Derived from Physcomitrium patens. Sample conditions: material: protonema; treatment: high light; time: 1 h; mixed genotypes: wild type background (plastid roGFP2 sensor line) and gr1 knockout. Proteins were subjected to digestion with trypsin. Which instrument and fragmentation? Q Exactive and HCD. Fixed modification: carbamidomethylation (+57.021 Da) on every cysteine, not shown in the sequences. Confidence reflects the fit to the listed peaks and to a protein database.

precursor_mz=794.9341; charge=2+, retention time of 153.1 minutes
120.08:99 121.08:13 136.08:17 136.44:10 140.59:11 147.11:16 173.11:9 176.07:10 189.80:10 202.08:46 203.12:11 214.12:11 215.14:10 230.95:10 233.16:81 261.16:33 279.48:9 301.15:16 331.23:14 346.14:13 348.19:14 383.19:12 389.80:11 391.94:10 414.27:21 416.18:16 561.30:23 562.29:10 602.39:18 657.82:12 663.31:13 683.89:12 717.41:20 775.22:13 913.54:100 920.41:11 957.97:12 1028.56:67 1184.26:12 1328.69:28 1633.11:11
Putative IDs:
- FLSNVDPVDASIALK (very strong)
PTMs: none
Elemental formula: C72H117N17O23
Mass error: +1.8 ppm
Measured neutral mass: 1587.854 Da
Stretches of unproven order: F1-L2, N4-V5, P7-V8, A10-I12, A13-L14
Explained peaks: 147.11 -> y1+ +K; 331.23 -> y3+ +AL; 602.39 -> y6+ +ASI; 717.41 -> y7+ +D; 913.54 -> y9+ +PV; 1028.56 -> y10+ +D; 1328.69 -> y13+ +SNV; 261.16 -> b2+ +FL; 348.19 -> b3+ +S; 561.30 -> b5+ +NV; 233.16 -> a2+; 202.08 -> int(SN); 214.12 -> int(NV); 301.15 -> int(SNV); 383.19 -> int(PVDA); 416.18 -> int(SNVD); 120.08 -> imm. F